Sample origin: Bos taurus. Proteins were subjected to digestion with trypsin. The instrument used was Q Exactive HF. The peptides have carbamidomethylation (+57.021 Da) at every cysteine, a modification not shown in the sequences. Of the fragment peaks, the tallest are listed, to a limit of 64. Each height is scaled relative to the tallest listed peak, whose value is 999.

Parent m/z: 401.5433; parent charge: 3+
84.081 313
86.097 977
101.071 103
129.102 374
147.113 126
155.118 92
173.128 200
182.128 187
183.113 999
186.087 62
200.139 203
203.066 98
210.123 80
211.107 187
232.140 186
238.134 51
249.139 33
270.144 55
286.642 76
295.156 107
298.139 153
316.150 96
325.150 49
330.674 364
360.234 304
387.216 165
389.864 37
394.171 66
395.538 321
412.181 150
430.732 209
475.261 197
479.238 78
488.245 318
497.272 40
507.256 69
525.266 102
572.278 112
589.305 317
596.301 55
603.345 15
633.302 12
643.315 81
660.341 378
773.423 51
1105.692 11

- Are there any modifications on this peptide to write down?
  No, nothing to report.

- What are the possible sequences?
  QVDSLANDKGR
Confidence in the match: secure, 99%
Alternatives: nothing close

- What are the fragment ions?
  y2 = 232.140, y3 = 360.234, y4 = 475.261, y4²⁺ = 238.134, y5 = 589.305, y5²⁺ = 295.156, y6 = 660.341, y6²⁺ = 330.674, y7 = 773.423, y7²⁺ = 387.216, y8²⁺ = 430.732, y9²⁺ = 488.245, y5-NH3 = 572.278, y5-NH3²⁺ = 286.642, y6-NH3 = 643.315, y9-H2O²⁺ = 479.238, b2-H2O = 210.123, b2-NH3 = 211.107, b3-H2O = 325.150, b4-H2O = 412.181, b5-H2O = 525.266, b6-H2O = 596.301, a1 = 101.071, a2 = 200.139, p-H2O³⁺ = 395.538, int(AN) = 186.087, int(DS) = 203.066, int(DSL-H2O) = 298.139, int(DSL) = 316.150, Imm-K-NH3 = 84.081, Imm-L/I = 86.097

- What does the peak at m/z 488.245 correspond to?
  The annotation at m/z 488.245 is y9²⁺, which stands for the last 9 residues (DSLANDKGR), charge 2+.

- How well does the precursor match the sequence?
  Using the theoretical m/z of 401.5423, one obtains an error of +2.5 ppm.

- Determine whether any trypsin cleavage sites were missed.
  Cleavage did not occur after K9; the total is 1.

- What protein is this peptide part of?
  KRT4 protein (KRT4, A4IFP2), residues 208 to 218.